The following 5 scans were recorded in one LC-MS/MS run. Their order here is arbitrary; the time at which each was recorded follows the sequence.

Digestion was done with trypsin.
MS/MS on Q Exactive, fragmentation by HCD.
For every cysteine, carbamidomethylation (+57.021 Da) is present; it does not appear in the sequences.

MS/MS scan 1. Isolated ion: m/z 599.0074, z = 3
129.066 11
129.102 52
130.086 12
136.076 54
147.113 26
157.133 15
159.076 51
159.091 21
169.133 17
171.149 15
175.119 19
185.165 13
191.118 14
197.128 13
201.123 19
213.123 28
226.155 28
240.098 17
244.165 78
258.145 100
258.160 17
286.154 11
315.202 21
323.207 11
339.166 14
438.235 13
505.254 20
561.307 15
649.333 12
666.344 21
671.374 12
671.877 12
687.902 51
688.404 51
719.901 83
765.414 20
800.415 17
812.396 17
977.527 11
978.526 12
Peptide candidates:
1. TGVVPPKDIDVIM(+15.99)VAPK [confident]
Assigned peaks:
129.066 11 unknown
129.102 52 y1-H2O+
130.086 12 y1-NH3+
136.076 54 unknown
147.113 26 y1+
157.133 15 unknown
159.076 51 b2+
159.091 21 unknown
169.133 17 unknown
171.149 15 unknown
175.119 19 unknown
185.165 13 unknown
191.118 14 unknown
197.128 13 unknown
201.123 19 unknown
213.123 28 unknown
226.155 28 y2-H2O+
240.098 17 unknown
244.165 78 y2+
258.145 100 b3+
258.160 17 unknown
286.154 11 unknown
315.202 21 y3+
323.207 11 internal-PPK
339.166 14 unknown
438.235 13 internal-PPKD
505.254 20 unknown
561.307 15 y5+
649.333 12 unknown
666.344 21 internal-PPKDID
671.374 12 y12++
671.877 12 y12++ isotope
687.902 51 y13-CH4SO++
688.404 51 y13-CH4SO++ isotope
719.901 83 y13++
765.414 20 unknown
800.415 17 unknown
812.396 17 unknown
977.527 11 unknown
978.526 12 unknown
RT: 23.2 min

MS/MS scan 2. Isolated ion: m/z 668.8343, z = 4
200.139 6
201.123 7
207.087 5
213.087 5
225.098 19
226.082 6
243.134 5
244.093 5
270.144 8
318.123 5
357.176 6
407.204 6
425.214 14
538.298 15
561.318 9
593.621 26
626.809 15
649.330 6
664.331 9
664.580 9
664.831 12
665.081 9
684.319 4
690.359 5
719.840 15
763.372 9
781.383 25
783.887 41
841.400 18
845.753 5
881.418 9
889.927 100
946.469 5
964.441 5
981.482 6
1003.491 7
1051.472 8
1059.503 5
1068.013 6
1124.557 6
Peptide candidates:
1. HSTVLENLPDKADRDQYELLCR [confident]
Assigned peaks:
200.139 6 internal-KA
201.123 7 internal-TV
207.087 5 b2-H2O+
213.087 5 internal-PD
225.098 19 b2+
226.082 6 internal-EN-H2O
243.134 5 internal-LE
244.093 5 internal-EN
270.144 8 unknown
318.123 5 y2-NH3+
357.176 6 internal-LEN
407.204 6 b4-H2O+
425.214 14 b4+
538.298 15 b5+
561.318 9 y4+
593.621 26 y14+++
626.809 15 y9++
649.330 6 b6-H2O+
664.331 9 precursor-H2O++++
664.580 9 precursor-NH3++++
664.831 12 precursor-NH3++++ isotope
665.081 9 precursor-NH3++++ 2nd isotope
684.319 4 y10++
690.359 5 y5+
719.840 15 y11++
763.372 9 b7-H2O+
781.383 25 b7+
783.887 41 y12++
841.400 18 y13++
845.753 5 y21+++
881.418 9 y14-NH3++
889.927 100 y14++
946.469 5 y15++
964.441 5 unknown
981.482 6 y7+
1003.491 7 y16++
1051.472 8 unknown
1059.503 5 y17-NH3++
1068.013 6 y17++
1124.557 6 y18++
RT: 20.2 min

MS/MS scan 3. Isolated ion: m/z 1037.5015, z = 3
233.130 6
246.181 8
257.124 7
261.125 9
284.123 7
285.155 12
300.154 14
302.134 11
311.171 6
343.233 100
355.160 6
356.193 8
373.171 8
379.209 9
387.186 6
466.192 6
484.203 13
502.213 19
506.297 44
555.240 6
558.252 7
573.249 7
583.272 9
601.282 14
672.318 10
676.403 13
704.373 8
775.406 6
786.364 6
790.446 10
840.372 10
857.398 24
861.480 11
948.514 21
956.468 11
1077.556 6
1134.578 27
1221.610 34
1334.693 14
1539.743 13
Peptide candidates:
1. AEVSDVANAVLDGTDATM(+15.99)LSGESANGLYPVK [confident]
Assigned peaks:
233.130 6 internal-M(+15.99)L-CO
246.181 8 y2+
257.124 7 internal-ANA
261.125 9 internal-M(+15.99)L
284.123 7 internal-VSD-H2O
285.155 12 internal-VAN
300.154 14 b3+
302.134 11 internal-VSD
311.171 6 unknown
343.233 100 y3+
355.160 6 unknown
356.193 8 internal-VANA
373.171 8 internal-SDVA
379.209 9 unknown
387.186 6 b4+
466.192 6 unknown
484.203 13 b5-H2O+
502.213 19 b5+
506.297 44 y4+
555.240 6 unknown
558.252 7 unknown
573.249 7 unknown
583.272 9 b6-H2O+
601.282 14 b6+
672.318 10 b7+
676.403 13 y6+
704.373 8 unknown
775.406 6 unknown
786.364 6 b8+
790.446 10 y7+
840.372 10 b9-NH3+
857.398 24 b9+
861.480 11 y8+
948.514 21 y9+
956.468 11 b10+
1077.556 6 y10+
1134.578 27 y11+
1221.610 34 y12+
1334.693 14 y13+
1539.743 13 unknown
RT: 47.3 min

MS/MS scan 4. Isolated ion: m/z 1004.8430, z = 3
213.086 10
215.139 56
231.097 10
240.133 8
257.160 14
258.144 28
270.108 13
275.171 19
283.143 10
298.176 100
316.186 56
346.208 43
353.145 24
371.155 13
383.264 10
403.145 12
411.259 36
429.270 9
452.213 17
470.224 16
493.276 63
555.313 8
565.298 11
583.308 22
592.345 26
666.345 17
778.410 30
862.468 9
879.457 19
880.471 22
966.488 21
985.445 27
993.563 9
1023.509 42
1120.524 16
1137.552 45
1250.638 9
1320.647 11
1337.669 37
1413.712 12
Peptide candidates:
1. TLTLPDGTVLTEGDYVSLNGSTGEVFAQK [confident]
Assigned peaks:
213.086 10 internal-PD
215.139 56 b2+
231.097 10 internal-TE
240.133 8 unknown
257.160 14 y2-H2O+
258.144 28 y2-NH3+
270.108 13 internal-PDG
275.171 19 y2+
283.143 10 unknown
298.176 100 b3-H2O+
316.186 56 b3+
346.208 43 y3+
353.145 24 unknown
371.155 13 internal-PDGT
383.264 10 unknown
403.145 12 internal-TEGD
411.259 36 b4-H2O+
429.270 9 b4+
452.213 17 unknown
470.224 16 internal-PDGTV
493.276 63 y4+
555.313 8 unknown
565.298 11 unknown
583.308 22 internal-PDGTVL
592.345 26 y5+
666.345 17 unknown
778.410 30 y7+
862.468 9 unknown
879.457 19 y8+
880.471 22 b9-H2O+
966.488 21 y9+
985.445 27 unknown
993.563 9 b10-H2O+
1023.509 42 y10+
1120.524 16 y11-NH3+
1137.552 45 y11+
1250.638 9 y12+
1320.647 11 y13-NH3+
1337.669 37 y13+
1413.712 12 b14+
RT: 50.3 min

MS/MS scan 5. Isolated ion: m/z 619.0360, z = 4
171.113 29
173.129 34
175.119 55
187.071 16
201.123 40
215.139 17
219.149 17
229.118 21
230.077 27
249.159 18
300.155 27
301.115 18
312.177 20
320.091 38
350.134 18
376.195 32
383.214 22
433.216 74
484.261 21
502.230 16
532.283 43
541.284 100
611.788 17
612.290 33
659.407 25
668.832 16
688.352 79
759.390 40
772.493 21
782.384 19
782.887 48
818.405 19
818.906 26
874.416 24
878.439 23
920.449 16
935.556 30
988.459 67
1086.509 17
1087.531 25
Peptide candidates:
1. LGEYWASLGDM(+15.99)FVNDAFGTAHR [confident]
Assigned peaks:
171.113 29 b2+
173.129 34 internal-SL-CO
175.119 55 y1+
187.071 16 internal-GE
201.123 40 internal-SL
215.139 17 unknown
219.149 17 unknown
229.118 21 unknown
230.077 27 internal-ND
249.159 18 unknown
300.155 27 b3+
301.115 18 internal-NDA
312.177 20 y2+
320.091 38 internal-GDM(+15.99)
350.134 18 internal-GEY
376.195 32 unknown
383.214 22 y3+
433.216 74 unknown
484.261 21 y4+
502.230 16 unknown
532.283 43 unknown
541.284 100 y5+
611.788 17 unknown
612.290 33 unknown
659.407 25 unknown
668.832 16 unknown
688.352 79 y6+
759.390 40 y7+
772.493 21 unknown
782.384 19 unknown
782.887 48 unknown
818.405 19 unknown
818.906 26 unknown
874.416 24 y8+
878.439 23 unknown
920.449 16 b8+
935.556 30 unknown
988.459 67 y9+
1086.509 17 unknown
1087.531 25 y10+
RT: 54.3 min